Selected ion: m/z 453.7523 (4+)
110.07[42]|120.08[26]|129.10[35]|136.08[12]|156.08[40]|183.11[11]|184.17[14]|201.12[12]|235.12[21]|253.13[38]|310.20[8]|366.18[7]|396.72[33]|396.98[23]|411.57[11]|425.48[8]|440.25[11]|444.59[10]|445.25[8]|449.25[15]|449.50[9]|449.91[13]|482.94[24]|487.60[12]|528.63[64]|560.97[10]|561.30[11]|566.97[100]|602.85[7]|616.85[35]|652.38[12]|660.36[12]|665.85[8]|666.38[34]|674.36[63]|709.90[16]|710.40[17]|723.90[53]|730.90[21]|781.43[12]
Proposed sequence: LDHIRALDRLQEVPH
Probability correct: 99%
Modifications: none | Elemental formula: C79H130N26O23 | Matched intensity: 57% | Bond coverage: 8 of 14 | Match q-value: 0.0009 | Observed mass: 1810.980 Da
Assignments:
ion	m/z
y14+++	566.97
y13+++	528.63
imm(H)	110.07
y1+	156.08
y2+	253.13
b11++	666.38
y13++++	396.72
y12+++	482.94
y13++++ iso1	396.98
y2-H2O+	235.12
b12++	730.90
precursor-H2O++++	449.25
a2+	201.12
b12+++	487.60
b11+++	444.59
precursor-NH3++++	449.50
y11+++	445.25
y14++++	425.48
b3+	366.18

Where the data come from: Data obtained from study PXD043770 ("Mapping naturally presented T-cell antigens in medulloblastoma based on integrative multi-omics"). The sample derives from Homo sapiens. Tissue lysed in CHAPS buffer; HLA-I (W6/32) and HLA-II (Tü39/L243) immunoaffinity purification, TFA elution, ultrafiltration; some ZipTip C18 desalted, others direct injection; label-free DDA on Orbitrap Fusion Lumos. Recorded for this sample: material: brain tumor tissue; clinical group: medulloblastoma; extract: HLA class II immunoprecipitation (Tü39 and L243). No digest: the peptides were measured without adding a protease. Spectra were recorded on Orbitrap Fusion Lumos using HCD fragmentation.